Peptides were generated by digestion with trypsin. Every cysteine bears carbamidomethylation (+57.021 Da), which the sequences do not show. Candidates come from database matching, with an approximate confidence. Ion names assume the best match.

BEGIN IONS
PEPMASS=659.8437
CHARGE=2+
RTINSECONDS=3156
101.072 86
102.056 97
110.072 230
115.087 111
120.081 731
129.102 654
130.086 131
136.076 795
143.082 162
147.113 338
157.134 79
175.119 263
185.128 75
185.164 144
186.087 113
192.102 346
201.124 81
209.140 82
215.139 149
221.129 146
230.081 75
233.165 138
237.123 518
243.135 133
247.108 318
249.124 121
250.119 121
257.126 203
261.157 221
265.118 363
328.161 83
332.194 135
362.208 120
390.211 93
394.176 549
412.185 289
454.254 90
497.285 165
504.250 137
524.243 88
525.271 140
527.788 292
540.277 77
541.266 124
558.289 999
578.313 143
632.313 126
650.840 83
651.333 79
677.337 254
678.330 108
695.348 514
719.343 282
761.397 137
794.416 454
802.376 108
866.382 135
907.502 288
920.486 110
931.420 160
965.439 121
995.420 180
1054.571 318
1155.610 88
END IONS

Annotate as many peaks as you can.
147.113 = y1; 261.157 = y2; 332.194 = y3; 558.289 = y5; 695.348 = y6; 794.416 = y7; 907.502 = y8; 454.254 = y8^2; 1054.571 = y9; 527.788 = y9^2; 1155.610 = y10; 578.313 = y10^2; 265.118 = b2; 412.185 = b3; 525.271 = b4; 761.397 = b6; 129.102 = y1-18; 130.086 = y1-17; 540.277 = y5-18; 541.266 = y5-17; 677.337 = y6-18; 247.108 = b2-18; 394.176 = b3-18; 237.123 = a2; 650.840 = parent-18^2; 651.333 = parent-17^2; 186.087 = internal AN; 221.129 = internal TF-28; 249.124 = internal TF; 362.208 = internal TFL; 497.285 = internal FLVH; 102.056 = E immonium; 110.072 = H immonium; 120.081 = F immonium; 136.076 = Y immonium

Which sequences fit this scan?
YTFLVHPEANK
Estimated confidence: near certain

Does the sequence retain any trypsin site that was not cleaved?
Zero.

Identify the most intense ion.
m/z 558.289 is y5: the last 5 residues (PEANK), charge 1+.

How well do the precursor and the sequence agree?
With a calculated m/z of 659.8431, the error comes to +0.8 ppm.

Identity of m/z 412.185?
Peak at m/z 412.185, assigned b3: the first 3 residues (YTF), charge 1+.